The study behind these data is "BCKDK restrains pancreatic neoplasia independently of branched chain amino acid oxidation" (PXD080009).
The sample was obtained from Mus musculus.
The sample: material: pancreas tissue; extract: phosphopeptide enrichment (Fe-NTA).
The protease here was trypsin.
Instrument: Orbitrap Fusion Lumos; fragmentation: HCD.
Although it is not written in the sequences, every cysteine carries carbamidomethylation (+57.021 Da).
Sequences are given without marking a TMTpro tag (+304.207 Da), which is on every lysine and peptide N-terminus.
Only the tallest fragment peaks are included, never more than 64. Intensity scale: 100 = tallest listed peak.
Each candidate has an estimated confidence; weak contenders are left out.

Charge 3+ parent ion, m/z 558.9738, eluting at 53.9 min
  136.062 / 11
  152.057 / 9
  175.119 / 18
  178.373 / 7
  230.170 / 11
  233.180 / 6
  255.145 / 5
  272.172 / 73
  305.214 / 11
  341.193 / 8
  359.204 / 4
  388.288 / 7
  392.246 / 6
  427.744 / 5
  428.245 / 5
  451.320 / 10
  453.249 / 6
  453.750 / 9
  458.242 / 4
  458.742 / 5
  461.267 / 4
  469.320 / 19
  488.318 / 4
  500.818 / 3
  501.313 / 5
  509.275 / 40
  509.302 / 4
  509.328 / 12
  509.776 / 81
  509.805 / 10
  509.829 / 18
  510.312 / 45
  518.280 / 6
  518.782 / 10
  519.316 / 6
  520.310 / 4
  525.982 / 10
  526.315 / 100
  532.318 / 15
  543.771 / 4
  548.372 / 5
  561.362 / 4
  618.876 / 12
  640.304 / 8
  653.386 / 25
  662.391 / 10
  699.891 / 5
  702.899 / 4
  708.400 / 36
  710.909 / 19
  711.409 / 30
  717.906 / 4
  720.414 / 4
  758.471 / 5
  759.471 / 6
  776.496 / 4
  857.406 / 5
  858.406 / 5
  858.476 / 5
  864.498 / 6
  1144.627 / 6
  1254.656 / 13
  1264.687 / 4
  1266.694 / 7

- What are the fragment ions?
  y1	175.12
y2-NH3	255.15
y2	272.17
tag ion	305.21
y3-H3PO4	341.19
b1	392.25
b3^2	469.32
b4-NH3^2	509.33
p-H3PO4^3	526.32
b5^2	561.36
b6^2	618.88
y6-H3PO4	640.30
b7-H3PO4^2	653.39

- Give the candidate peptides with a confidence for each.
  {"SIKPSDS(ph)PR": "very likely", "SLKPSDS(ph)PR": "long shot"}
I/L variants: identical fragment masses.

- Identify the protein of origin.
  Zinc finger protein 592 (Znf592, Q8BHZ4), residues 340 to 348; number of other genes with the same peptide: 3.

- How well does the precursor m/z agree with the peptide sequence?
  m/z (calc) = 558.9739; error = -0.2 ppm.

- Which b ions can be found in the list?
  b1, b3, b5 and b6.